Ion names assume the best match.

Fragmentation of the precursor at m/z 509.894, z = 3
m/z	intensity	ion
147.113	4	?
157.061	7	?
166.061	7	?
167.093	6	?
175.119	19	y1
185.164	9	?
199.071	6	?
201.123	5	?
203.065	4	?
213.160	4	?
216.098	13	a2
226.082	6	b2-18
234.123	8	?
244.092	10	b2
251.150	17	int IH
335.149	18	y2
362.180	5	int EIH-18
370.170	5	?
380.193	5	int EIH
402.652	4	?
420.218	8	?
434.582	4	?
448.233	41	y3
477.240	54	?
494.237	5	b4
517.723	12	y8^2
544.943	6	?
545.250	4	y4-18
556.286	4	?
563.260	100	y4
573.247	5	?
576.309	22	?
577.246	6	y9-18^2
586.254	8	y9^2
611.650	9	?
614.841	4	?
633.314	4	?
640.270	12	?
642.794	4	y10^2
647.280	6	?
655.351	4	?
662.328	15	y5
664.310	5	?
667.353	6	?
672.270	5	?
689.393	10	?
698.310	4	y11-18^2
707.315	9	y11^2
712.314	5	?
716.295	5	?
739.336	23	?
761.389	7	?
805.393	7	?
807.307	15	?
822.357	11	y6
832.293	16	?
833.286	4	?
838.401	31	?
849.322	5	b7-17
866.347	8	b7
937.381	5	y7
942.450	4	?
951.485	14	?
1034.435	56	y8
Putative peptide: NEIHPDC[Carbamidomethyl]VDLC[Carbamidomethyl]R (99%)
PTMs: carbamidomethylation on C7 and carbamidomethylation on C11 | Matched intensity: 51% | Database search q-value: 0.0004 | Neutral mass: 1526.660 Da | Residues the ladder does not order: none

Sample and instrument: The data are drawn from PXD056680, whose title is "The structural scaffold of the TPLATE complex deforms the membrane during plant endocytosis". This one is from Arabidopsis thaliana. The study determines the structure and flexibility of the plant TPLATE endocytic complex by integrative structural approaches including crosslinking mass spectrometry. Protease: trypsin.